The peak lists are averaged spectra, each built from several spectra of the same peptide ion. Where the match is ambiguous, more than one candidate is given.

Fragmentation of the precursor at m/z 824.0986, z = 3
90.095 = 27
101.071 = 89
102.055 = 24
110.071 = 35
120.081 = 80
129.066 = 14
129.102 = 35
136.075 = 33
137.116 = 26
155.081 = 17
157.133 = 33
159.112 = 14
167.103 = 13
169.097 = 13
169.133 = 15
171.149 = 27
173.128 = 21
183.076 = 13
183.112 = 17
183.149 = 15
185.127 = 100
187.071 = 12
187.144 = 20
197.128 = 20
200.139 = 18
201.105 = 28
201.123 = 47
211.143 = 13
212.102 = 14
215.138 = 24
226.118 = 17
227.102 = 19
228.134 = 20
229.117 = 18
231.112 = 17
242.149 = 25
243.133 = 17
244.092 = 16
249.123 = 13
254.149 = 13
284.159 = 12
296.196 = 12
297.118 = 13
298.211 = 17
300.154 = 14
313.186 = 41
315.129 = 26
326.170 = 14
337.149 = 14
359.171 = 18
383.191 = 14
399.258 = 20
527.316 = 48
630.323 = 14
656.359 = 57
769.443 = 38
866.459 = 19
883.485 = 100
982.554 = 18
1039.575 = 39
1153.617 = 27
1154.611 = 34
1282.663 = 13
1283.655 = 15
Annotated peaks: 298.211 [y2] | 399.258 [y3] | 527.316 [y4] | 656.359 [y5] | 769.443 [y6] | 883.485 [y7] | 982.554 [y8] | 1039.575 [y9] | 1153.617 [y10] | 1282.663 [y11] | 185.127 [b2] | 313.186 [b3] | 866.459 [y7-NH3] | 630.323 [b6-H2O] | 157.133 [a2] | 173.128 [int. SL-CO] | 183.112 [int. SL-H2O] | 187.071 [int. AD] | 187.144 [int. TI-CO] | 197.128 [int. TI-H2O] | 200.139 [int. NL-CO] | 201.123 [int. SL] | 215.138 [int. TI] | 228.134 [int. NL] | 229.117 [int. DL] | 231.112 [int. FT-H2O] | 242.149 [int. LQ] | 243.133 [int. LE] | 244.092 [int. EN] | 249.123 [int. FT] | 300.154 [int. ADL] | 315.129 [int. QAD] | 101.071 [imm(Q)] | 102.055 [imm(E)] | 120.081 [imm(F)] | 1154.611 [y10 13C] | 1283.655 [y11 13C]
Best hit: LAQFTSLQADLENGVNLEQTIR[Label:13C(6)15N(4)]
Certainty: 0.99
Elemental formula: C100[13C]6H174N26[15N]4O37; Share of listed intensity explained: 70%; Protein: Formate acetyltransferase 1 (pflB, P09373); Stretches of unproven order: L1-A2, F4-L11, I21-R22

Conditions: The analysed material came from Escherichia coli. Fragmentation was done with HCD.